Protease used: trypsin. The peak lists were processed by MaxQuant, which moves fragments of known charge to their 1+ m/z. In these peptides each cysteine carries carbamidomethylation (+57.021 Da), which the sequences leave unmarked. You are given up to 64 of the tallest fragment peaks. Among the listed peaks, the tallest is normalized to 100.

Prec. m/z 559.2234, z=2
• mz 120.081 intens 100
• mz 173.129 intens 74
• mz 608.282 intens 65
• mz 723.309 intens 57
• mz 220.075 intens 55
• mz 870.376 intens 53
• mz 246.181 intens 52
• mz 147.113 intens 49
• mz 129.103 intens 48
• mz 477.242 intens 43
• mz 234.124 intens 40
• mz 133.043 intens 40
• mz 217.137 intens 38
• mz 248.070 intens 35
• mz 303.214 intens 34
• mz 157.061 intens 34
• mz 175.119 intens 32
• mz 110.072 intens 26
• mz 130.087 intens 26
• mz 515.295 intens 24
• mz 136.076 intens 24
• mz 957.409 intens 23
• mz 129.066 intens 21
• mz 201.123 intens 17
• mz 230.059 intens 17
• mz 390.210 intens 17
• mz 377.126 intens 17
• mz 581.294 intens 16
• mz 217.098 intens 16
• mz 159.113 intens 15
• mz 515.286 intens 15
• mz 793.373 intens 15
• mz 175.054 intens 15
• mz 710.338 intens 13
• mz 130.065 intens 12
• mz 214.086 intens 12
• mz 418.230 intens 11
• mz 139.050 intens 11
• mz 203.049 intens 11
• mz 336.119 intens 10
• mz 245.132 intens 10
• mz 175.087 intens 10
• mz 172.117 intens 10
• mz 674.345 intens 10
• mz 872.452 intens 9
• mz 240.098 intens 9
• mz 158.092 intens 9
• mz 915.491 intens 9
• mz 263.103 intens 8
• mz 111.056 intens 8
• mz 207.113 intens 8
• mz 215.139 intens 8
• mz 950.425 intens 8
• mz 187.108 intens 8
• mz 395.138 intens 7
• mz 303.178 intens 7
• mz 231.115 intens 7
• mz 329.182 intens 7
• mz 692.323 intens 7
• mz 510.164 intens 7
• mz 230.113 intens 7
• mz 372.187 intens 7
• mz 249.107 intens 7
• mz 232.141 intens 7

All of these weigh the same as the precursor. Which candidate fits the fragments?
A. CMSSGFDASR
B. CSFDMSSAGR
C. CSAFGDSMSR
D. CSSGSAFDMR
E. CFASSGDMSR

The answer is CSFDMSSAGR, option B.

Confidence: 0.99
Peak annotations: 175.119 = y1; 232.141 = y2; 303.178 = y3; 390.210 = y4; 477.242 = y5; 608.282 = y6; 723.309 = y7; 870.376 = y8; 957.409 = y9; 248.070 = b2; 395.138 = b3; 510.164 = b4; 158.092 = y1-NH3; 230.059 = b2-H2O; 377.126 = b3-H2O; 133.043 = a1; 220.075 = a2; 129.066 = AG internal; 263.103 = FD internal; 120.081 = imm. F